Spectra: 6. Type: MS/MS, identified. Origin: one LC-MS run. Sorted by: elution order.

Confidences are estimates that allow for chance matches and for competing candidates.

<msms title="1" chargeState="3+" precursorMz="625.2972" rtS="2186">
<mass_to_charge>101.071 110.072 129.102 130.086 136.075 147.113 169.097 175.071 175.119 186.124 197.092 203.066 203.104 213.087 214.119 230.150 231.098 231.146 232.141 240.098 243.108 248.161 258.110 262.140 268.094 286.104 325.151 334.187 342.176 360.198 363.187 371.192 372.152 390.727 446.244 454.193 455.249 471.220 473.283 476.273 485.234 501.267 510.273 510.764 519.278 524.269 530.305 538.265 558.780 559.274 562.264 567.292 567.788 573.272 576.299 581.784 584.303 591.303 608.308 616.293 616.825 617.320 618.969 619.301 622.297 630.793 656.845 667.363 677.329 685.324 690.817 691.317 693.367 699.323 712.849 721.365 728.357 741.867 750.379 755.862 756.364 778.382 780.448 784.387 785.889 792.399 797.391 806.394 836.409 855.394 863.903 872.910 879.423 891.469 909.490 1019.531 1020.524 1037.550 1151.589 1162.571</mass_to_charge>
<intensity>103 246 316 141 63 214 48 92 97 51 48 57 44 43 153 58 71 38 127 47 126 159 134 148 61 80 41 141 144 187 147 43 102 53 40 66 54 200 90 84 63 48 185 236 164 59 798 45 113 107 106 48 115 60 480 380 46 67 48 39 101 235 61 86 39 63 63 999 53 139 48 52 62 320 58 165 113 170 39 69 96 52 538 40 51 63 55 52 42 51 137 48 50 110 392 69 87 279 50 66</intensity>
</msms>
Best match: DSTEETKQNIHDVETK
Assignment confidence: highly likely
Calculated mass: 1872.8701 Da
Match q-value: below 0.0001
Observed mass: 1872.870 Da
Fragment annotation:
ion	m/z
immonium Q	101.071
immonium H	110.072
y1-H2O+	129.102
y1-NH3+	130.086
y1+	147.113
a2+	175.071
b2+	203.066
y2-H2O+	230.150
y2+	248.161
b3-H2O+	286.104
y4+	476.273
y5+	591.303
precursor-H2O+++	619.301
y11++	656.845
y12-NH3++	712.849
y12++	721.365
y6+	728.357
y13++	785.889
y14++	836.409
b15-H2O++	855.394

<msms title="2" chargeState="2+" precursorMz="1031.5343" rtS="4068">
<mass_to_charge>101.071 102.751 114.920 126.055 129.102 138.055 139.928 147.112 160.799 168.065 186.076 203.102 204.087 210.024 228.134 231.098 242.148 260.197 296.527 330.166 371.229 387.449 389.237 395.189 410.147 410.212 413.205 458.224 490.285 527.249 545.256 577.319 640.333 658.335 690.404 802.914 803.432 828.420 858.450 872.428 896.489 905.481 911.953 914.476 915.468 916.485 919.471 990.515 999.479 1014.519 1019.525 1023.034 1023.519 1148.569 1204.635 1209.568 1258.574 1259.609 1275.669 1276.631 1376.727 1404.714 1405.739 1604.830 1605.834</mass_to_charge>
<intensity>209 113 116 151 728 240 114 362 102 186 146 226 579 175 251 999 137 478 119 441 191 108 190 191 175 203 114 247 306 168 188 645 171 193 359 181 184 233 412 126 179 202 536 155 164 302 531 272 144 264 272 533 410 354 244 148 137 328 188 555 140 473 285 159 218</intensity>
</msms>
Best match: TEVQSLKQENSQLSTELK
Assignment confidence: almost certain
Calculated mass: 2061.0590 Da
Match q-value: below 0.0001
Observed mass: 2061.054 Da
Fragment annotation:
ion	m/z
immonium Q	101.071
y1-H2O+	129.102
y1+	147.112
a2+	203.102
internal VQ	228.134
b2+	231.098
internal QL	242.148
y2+	260.197
b3+	330.166
y3-H2O+	371.229
y3+	389.237
b4+	458.224
y4+	490.285
b5-H2O+	527.249
b5+	545.256
y5+	577.319
b6-H2O+	640.333
b6+	658.335
y6+	690.404
y14++	802.914
b15-H2O++	828.420
y15-NH3++	858.450
b8-H2O+	896.489
y8+	905.481
b8+	914.476
y16++	916.485
y9+	1019.525
precursor-NH3++	1023.034
y10+	1148.569
y11-NH3+	1259.609
y11+	1276.631
y12+	1404.714
y14+	1604.830
y14+ isotope	1605.834

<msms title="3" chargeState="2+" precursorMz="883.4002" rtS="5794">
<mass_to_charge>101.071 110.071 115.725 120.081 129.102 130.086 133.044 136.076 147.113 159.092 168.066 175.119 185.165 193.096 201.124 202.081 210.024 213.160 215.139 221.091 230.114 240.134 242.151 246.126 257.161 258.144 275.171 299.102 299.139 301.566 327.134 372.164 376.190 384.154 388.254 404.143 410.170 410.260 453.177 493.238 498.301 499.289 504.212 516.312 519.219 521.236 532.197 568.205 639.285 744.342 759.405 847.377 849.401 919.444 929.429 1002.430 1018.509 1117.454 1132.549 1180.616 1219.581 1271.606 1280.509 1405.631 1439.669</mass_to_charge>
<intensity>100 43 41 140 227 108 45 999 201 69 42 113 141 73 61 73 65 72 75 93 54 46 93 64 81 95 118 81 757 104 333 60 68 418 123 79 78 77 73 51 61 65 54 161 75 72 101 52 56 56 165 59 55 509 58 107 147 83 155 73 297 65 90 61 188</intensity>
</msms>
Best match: YYGYSNVC(cam)GWQLQK
Assignment confidence: almost certain
Calculated mass: 1764.7930 Da
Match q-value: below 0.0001
Observed mass: 1764.786 Da
Fragment annotation:
ion	m/z
immonium Q	101.071
y1-H2O+	129.102
y1-NH3+	130.086
immonium C(cam)	133.044
immonium Y	136.076
y1+	147.113
immonium W	159.092
internal YG-CO	193.096
internal SN	202.081
internal YG	221.091
internal QL	242.151
y2-H2O+	257.161
y2-NH3+	258.144
y2+	275.171
a2+	299.139
b2+	327.134
internal GWQ	372.164
b3+	384.154
y3+	388.254
y4-H2O+	498.301
y4-NH3+	499.289
y4+	516.312
internal C(cam)GWQ	532.197
y6+	759.405
y7+	919.444
y8+	1018.509
y9+	1132.549
y10+	1219.581
y12+	1439.669

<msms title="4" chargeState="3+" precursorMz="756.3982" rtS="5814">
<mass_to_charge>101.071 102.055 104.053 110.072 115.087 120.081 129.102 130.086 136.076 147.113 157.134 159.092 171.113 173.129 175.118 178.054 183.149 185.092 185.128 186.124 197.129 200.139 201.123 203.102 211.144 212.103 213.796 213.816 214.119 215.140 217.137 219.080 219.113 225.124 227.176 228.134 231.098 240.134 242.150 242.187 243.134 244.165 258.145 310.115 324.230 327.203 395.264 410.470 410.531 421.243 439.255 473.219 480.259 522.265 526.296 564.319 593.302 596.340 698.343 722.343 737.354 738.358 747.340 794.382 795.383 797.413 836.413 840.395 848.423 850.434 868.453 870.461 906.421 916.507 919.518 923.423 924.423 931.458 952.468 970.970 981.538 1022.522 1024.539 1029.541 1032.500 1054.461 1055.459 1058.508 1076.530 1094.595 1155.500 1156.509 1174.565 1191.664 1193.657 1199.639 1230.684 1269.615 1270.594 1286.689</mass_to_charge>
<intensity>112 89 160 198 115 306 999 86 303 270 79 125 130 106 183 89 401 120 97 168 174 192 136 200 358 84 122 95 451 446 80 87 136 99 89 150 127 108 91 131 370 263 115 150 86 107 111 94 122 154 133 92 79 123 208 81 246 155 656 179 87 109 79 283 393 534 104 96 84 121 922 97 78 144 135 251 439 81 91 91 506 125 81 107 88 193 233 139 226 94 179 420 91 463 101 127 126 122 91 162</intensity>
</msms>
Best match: IKEGSIMDTTPLIAVGDHIEK
Assignment confidence: highly likely
Calculated mass: 2266.1879 Da
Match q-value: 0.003
Observed mass: 2266.173 Da
Fragment annotation:
ion	m/z
immonium E	102.055
immonium M	104.053
immonium H	110.072
y1-H2O+	129.102
y1-NH3+	130.086
y1+	147.113
internal AVG	228.134
b2+	242.187
b5++	258.145
internal GDH	310.115
internal PLI	324.230
internal PLIA	395.264
y4+	526.296
y11++	596.340
y6+	698.343
y7+	797.413
y8-H2O+	850.434
y8+	868.453
b18-NH3++	931.458
y9+	981.538
b10-H2O+	1058.508
b10+	1076.530
y11+	1191.664

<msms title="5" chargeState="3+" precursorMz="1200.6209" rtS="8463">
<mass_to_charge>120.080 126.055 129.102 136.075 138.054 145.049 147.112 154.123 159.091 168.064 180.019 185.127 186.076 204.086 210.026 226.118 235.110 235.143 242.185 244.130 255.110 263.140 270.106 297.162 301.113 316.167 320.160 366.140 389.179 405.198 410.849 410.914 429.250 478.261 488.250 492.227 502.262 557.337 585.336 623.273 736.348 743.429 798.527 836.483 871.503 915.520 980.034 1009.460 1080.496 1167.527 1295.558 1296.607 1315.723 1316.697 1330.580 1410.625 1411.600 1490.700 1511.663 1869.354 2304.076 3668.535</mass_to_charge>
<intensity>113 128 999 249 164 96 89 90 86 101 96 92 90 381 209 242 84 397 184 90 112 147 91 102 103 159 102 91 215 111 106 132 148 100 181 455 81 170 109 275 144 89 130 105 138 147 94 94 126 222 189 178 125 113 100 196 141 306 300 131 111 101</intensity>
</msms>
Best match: LKPAFIKPFGTITAANASFLTDGASAC(cam)LLMSEEK
Assignment confidence: highly likely
Calculated mass: 3598.8415 Da
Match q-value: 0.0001
Observed mass: 3598.841 Da
Fragment annotation:
ion	m/z
immonium F	120.080
y1-H2O+	129.102
y1+	147.112
internal TAA-H2O	226.118
b2+	242.185
internal TAA	244.130
internal PAF	316.167
y3+	405.198
internal PAFI	429.250
y4+	492.227
b5+	557.337
y5+	623.273
y6+	736.348
b14++	743.429
b7+	798.527
b17++	871.503
b19-NH3++	980.034
y8+	1009.460
y9+	1080.496
y10+	1167.527
y13+	1410.625
y14+	1511.663

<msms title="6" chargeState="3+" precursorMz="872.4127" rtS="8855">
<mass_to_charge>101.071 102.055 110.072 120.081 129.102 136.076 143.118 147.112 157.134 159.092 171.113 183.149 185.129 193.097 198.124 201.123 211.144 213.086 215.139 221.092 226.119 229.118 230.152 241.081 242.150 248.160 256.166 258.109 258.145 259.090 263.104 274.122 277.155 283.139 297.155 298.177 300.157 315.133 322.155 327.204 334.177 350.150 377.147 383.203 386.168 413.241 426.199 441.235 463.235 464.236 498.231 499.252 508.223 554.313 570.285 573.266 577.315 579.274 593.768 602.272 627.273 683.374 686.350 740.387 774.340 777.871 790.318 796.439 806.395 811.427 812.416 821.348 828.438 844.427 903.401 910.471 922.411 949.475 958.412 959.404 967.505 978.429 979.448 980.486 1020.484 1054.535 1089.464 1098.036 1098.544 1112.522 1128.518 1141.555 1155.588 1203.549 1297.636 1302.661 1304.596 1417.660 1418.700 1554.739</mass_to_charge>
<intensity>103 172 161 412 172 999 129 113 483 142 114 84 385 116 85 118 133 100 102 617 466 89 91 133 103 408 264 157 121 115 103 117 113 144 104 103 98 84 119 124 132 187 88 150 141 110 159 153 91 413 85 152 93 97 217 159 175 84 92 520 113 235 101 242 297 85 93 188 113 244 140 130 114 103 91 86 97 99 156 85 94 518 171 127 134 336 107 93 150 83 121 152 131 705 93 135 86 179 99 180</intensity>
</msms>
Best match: AIAAQDLLQEEETPQGFFEDHGLG
Assignment confidence: almost certain
Calculated mass: 2614.2187 Da
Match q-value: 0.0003
Observed mass: 2614.216 Da
Fragment annotation:
ion	m/z
immonium Q	101.071
immonium E	102.055
immonium H	110.072
immonium F	120.081
a2+	157.134
y2-H2O+	171.113
b2+	185.129
b3+	256.166
internal PQG	283.139
b4+	327.204
y4+	383.203
internal AAQD	386.168
y5+	498.231
b6+	570.285
y11-NH3++	593.768
y11++	602.272
y6+	627.273
b7+	683.374
y7+	774.340
y8-H2O+	903.401
y17-NH3++	958.412
y9+	978.429
y10-NH3+	1089.464
y11+	1203.549
y12+	1304.596

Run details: This one is from Dreissena rostriformis bugensis. Conditions of this sample: material: digestive gland. Cleavage enzyme: trypsin. The data come from Q Exactive HF-X.